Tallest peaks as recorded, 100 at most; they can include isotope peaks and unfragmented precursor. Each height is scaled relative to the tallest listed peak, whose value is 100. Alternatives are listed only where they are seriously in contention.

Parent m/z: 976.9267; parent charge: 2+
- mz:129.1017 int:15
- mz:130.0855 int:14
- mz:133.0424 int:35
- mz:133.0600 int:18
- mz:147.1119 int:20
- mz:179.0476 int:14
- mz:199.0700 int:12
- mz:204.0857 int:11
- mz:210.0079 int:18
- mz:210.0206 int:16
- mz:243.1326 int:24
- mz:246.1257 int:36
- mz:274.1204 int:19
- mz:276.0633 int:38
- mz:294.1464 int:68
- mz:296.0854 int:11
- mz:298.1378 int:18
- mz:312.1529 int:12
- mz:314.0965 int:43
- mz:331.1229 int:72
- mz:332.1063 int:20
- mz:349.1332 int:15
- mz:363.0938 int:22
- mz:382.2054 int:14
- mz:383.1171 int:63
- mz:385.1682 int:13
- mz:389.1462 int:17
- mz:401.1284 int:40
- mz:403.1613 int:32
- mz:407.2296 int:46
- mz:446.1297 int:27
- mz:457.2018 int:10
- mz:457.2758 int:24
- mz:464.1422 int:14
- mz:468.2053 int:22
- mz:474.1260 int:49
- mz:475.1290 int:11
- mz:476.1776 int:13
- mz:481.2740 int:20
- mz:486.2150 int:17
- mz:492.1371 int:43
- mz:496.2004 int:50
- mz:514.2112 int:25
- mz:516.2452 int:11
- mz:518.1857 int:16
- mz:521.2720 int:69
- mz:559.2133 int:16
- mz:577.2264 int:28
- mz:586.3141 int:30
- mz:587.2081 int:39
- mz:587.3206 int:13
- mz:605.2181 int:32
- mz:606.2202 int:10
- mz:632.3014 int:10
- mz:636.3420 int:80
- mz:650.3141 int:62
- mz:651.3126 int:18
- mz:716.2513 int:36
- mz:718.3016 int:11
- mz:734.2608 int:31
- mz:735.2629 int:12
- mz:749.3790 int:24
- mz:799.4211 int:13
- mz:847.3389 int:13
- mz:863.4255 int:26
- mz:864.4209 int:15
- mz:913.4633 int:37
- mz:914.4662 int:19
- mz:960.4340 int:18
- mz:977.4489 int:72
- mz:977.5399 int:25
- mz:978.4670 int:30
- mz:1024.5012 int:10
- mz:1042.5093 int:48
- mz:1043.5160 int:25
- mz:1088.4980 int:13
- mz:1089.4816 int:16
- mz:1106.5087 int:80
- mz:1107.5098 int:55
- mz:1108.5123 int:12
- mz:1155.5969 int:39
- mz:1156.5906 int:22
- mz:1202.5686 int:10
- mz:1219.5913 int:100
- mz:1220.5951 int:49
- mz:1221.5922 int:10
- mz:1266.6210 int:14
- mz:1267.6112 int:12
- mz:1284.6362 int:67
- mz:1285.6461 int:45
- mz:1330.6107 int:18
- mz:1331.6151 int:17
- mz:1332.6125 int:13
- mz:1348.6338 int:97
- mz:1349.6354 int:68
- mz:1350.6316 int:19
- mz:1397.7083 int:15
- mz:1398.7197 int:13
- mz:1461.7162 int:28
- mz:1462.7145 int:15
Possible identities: {"ESDC(cam)IELENNVENLM(ox)K": 0.90}
Mass error: -5.9 ppm; Intensity explained: 72%; Bond coverage: 12 of 15; Specificity: one end was not made by the enzyme; Order not shown by the fragments: E1-D3, E8-N9
Peak identities: 129.10 [y1-H2O], 130.09 [y1-NH3], 133.04 [Imm-C(cam)], 147.11 [y1], 199.07 [b2-H2O], 243.13 [int. IE], 246.13 [int. C(cam)I-CO], 274.12 [int. C(cam)I], 276.06 [int. DC(cam)], 294.15 [y2], 314.10 [b3-H2O], 332.11 [b3], 363.09 [int. SDC(cam)], 389.15 [int. DC(cam)I], 403.16 [int. C(cam)IE], 407.23 [y3], 457.20 [int. ENNV], 457.28 [y4-CH4SO], 464.14 [a4], 474.13 [b4-H2O], 475.13 [b4-H2O iso1], 476.18 [int. SDC(cam)I], 486.22 [int. ELEN], 492.14 [b4], 516.25 [int. C(cam)IEL], 518.19 [int. DC(cam)IE], 521.27 [y4], 577.23 [a5], 586.31 [y5-CH4SO], 587.21 [b5-H2O], 587.32 [y5-CH4SO iso1], 605.22 [b5], 606.22 [b5 iso1], 632.30 [y5-H2O], 650.31 [y5], 651.31 [y5 iso1], 716.25 [b6-H2O], 734.26 [b6], 735.26 [b6 iso1], 749.38 [y6], 799.42 [y7-CH4SO], 847.34 [b7], 863.43 [y7], 913.46 [y8-CH4SO], 914.47 [y8-CH4SO iso1], 960.43 [y8-NH3], 1042.51 [y9-CH4SO], 1043.52 [y9-CH4SO iso1], 1088.50 [y9-H2O], 1089.48 [y9-NH3], 1106.51 [y9], 1107.51 [y9 iso1], 1108.51 [y9 iso2], 1155.60 [y10-CH4SO], 1156.59 [y10-CH4SO iso1], 1202.57 [y10-NH3], 1219.59 [y10], 1220.60 [y10 iso1], 1221.59 [y10 iso2], 1284.64 [y11-CH4SO], 1285.65 [y11-CH4SO iso1], 1330.61 [y11-H2O], 1331.62 [y11-H2O iso1], 1332.61 [y11-H2O iso2], 1348.63 [y11], 1349.64 [y11 iso1], 1350.63 [y11 iso2], 1461.72 [y12], 1462.71 [y12 iso1]

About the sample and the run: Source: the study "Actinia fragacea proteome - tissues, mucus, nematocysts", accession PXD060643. Organism of origin: Actinia fragacea. Proteome survey of the sea anemone Actinia fragacea, comparing the venomous nematocyst extract with four tissues (acrorhagi, tentacles, mesenteric filaments, column) and mucus secretion. Nematocysts were isolated from pooled tentacles of specimen batches, and tissues and mucus were dissected from three specimens, to catalogue toxins, antimicrobial peptides and other bioactive proteins. Recorded for this sample: extract: SDT buffer protein extract, trypsin digest. Protease: trypsin. Acquired on Q Exactive HF.